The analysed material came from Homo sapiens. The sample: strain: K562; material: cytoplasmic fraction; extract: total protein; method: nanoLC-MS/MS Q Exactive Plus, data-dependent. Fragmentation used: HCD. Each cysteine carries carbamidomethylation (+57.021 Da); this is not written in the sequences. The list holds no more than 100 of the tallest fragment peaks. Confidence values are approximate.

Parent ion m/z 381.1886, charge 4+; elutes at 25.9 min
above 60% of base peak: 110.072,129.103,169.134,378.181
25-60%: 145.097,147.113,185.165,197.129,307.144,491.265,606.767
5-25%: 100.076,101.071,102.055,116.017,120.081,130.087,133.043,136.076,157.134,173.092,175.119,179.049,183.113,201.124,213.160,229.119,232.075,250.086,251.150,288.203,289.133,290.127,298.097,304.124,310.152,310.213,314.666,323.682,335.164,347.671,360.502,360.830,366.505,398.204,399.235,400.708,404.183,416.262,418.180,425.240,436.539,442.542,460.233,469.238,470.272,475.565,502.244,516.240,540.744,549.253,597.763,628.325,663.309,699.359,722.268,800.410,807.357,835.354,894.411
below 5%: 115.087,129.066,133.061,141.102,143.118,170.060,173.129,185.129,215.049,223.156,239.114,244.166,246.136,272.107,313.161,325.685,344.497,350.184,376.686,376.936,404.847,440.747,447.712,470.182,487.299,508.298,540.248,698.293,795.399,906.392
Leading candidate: PVLDCHTAHIACK
Match confidence: 50%
Alternatives: PVIDCHTAHIACK (50%)
These differ only by I and L, which have the same mass.
What each peak is (top candidate):
110.072,immonium H
169.134,a2
129.103,y1-H2O
378.181,y3
606.767,y10²⁺
197.129,b2
307.144,y2
185.165,int VL-CO
491.265,y4
147.113,y1
145.097,int TA-CO
133.043,immonium C(cam)
442.542,y11³⁺
366.505,y9³⁺
549.253,y9²⁺
130.087,y1-NH3
663.309,y11²⁺
425.240,b4
469.238,y8²⁺
314.666,y5²⁺
516.240,b9²⁺
400.708,y7²⁺
800.410,y7
173.092,int TA
460.233,y8-H2O²⁺
201.124,int LD-CO
232.075,int AC
298.097,int CH
213.160,int VL
229.119,int LD
628.325,y5
157.134,int IA-CO
251.150,int HI
475.565,y12³⁺
699.359,y6
597.763,y10-H2O²⁺
310.213,b3
540.744,y9-NH3²⁺
289.133,y2-H2O
310.152,int HTA
894.411,b8
223.156,int HI-CO
404.847,y10³⁺
344.497,b9³⁺
185.129,int IA
350.184,y6²⁺
447.712,b8²⁺
313.161,y8³⁺
376.686,precursor-H2O⁴⁺
470.182,int CHTA
239.114,int HT
246.136,y4²⁺
540.248,y9-H2O²⁺
376.936,precursor-NH3⁴⁺